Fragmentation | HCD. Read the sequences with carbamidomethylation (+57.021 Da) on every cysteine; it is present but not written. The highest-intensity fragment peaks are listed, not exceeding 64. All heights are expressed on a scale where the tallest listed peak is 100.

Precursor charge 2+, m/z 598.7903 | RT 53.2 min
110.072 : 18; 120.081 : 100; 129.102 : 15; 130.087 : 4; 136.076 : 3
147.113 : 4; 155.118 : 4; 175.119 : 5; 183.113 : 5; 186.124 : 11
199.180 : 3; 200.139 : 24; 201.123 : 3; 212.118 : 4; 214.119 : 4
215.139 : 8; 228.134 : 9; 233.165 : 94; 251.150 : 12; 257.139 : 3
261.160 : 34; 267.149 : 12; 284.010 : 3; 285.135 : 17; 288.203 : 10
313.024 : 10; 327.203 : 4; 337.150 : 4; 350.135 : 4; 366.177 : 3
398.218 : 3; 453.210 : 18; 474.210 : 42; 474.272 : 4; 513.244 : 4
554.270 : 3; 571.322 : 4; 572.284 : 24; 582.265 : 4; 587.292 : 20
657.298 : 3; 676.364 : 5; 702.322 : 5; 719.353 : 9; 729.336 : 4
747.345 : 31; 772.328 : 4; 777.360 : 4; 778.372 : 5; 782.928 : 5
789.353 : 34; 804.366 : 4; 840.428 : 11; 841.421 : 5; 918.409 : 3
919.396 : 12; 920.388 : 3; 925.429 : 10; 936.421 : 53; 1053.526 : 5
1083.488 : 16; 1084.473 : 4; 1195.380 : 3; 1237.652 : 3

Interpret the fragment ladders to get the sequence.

The precursor at m/z 598.7903 with charge 2+ has a neutral mass of 1195.566 Da.

For the y series, read from the C-terminus and start from water plus a proton (19.018):
y ion 337.150: +318.132 = a gap, left open
y ion 474.210: +137.060 = H
y ion 587.292: +113.082 = L/I
y ion 702.322: +115.030 = D
y ion 789.353: +87.031 = S
y ion 936.421: +147.068 = F
y ion 1083.488: +147.067 = F
Subtracting the last y ion from MH+: 113.09 = L/I

The steps fix LFFSDLH(318.132 Da), where a mass stands for residues that they leave open. L is written for L/I.

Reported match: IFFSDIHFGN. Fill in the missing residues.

The gap of 318.132 is FGN, calculated 318.133.
Peptide mass: 1195.566 Da (calculated).

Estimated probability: 99%
Fragment matches: 337.150 -> y3 +FGN | 474.210 -> y4 +H | 587.292 -> y5 +I | 702.322 -> y6 +D | 789.353 -> y7 +S | 936.421 -> y8 +F | 1083.488 -> y9 +F | 261.160 -> b2 +IF | 772.328 -> y7-NH3 | 918.409 -> y8-H2O | 919.396 -> y8-NH3 | 233.165 -> a2 | 251.150 -> int(IH) | 257.139 -> int(HF-CO) | 285.135 -> int(HF) | 350.135 -> int(FSD) | 366.177 -> int(DIH) | 398.218 -> int(IHF) | 453.210 -> int(SDIH) | 513.244 -> int(DIHF) | 110.072 -> Imm-H | 120.081 -> Imm-F